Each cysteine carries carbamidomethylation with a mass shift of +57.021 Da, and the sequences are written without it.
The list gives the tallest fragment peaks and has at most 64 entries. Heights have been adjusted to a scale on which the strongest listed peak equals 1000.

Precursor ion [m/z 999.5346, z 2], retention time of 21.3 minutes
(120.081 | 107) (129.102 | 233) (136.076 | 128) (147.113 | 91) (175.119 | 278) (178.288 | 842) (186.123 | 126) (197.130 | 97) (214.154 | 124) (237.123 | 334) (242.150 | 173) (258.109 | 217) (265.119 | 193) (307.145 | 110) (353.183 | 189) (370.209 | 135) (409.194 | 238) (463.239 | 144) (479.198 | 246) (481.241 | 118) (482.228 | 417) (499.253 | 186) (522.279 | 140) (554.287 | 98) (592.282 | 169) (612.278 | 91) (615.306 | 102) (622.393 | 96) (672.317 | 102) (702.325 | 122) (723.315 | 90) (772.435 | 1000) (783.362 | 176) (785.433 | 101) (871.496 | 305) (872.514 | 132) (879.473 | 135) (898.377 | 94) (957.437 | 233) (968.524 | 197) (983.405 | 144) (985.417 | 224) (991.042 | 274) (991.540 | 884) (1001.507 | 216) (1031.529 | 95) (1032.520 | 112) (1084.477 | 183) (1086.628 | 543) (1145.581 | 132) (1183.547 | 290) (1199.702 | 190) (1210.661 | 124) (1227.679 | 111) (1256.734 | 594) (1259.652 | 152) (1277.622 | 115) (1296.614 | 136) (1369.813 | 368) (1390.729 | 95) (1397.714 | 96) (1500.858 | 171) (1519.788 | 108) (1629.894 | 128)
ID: [Gln->pyro-Glu]-QLQEM[Oxidation]LGLSKVPVTQATR - very high
Mods: cyclisation to pyroglutamate on the N-terminus and oxidation on M5; Chemical formula: C86H148N24O28S; Intensity explained: 31%; Bonds covered: 9 of 17; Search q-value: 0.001; Protein's organism: Mus musculus; Stretches of unproven order: Q1-Q3, S9-K10, P12-T17
Annotation: {"772.435": "y7", "1256.734": "y12", "1086.628": "y10", "482.228": "b4", "1369.813": "y13", "871.496": "y8", "175.119": "y1", "991.042": "p-NH3 2+", "1199.702": "y11", "353.183": "b3", "197.130": "a2"}

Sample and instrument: The sample was prepared from Mus musculus. The sample: material: chromatoid body from testis; genotype: Smg6 germ-cell conditional knockout (Ngn3-Cre); extract: DDX4 immunoprecipitation (chromatoid body isolation). Protease used: trypsin. Instrument: LTQ Orbitrap Elite, HCD.